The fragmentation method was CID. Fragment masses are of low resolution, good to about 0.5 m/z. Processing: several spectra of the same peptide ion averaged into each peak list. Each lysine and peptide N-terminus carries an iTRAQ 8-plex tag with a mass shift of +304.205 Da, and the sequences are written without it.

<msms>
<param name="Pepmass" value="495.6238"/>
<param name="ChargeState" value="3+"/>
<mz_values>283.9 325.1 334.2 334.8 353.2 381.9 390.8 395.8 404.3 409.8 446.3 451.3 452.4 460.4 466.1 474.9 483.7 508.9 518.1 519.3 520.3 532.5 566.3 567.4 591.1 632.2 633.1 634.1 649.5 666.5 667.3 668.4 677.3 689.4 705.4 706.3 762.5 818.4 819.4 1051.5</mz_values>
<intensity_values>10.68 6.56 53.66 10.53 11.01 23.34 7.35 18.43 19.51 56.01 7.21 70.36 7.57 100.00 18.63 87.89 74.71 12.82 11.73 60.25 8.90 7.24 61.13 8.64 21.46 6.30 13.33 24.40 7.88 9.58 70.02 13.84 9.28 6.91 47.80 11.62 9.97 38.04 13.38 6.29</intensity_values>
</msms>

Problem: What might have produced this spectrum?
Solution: VDWLTDK (very strong)

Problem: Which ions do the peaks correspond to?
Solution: 283.9 [y2²⁺], 334.2 [y3²⁺], 353.2 [b3²⁺], 381.9 [y4-H2O²⁺], 390.8 [y4²⁺], 404.3 [b1], 409.8 [b4²⁺], 451.3 [y1], 452.4 [y1+i], 460.4 [b5²⁺], 474.9 [y5-H2O²⁺], 483.7 [y5²⁺], 508.9 [b6-H2O²⁺], 518.1 [b6²⁺], 519.3 [b2], 520.3 [b2+i], 566.3 [y2], 567.4 [y2+i], 649.5 [y3-H2O], 667.3 [y3], 668.4 [y3+i], 677.3 [a3], 705.4 [b3], 706.3 [b3+i], 762.5 [y4-H2O], 818.4 [b4], 819.4 [b4+i]

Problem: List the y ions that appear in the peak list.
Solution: y1, y2, y3, y4 and y5.

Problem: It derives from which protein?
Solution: Eukaryotic initiation factor 4A-1 (EIF4A1, P41376), residues 291 to 297; it is shared, with other genes numbering 2.

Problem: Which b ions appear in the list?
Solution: b1, b2, b3, b4, b5 and b6.

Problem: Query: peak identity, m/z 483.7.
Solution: The annotation at m/z 483.7 is y5²⁺, which stands for the last 5 residues (WLTDK), charge 2+.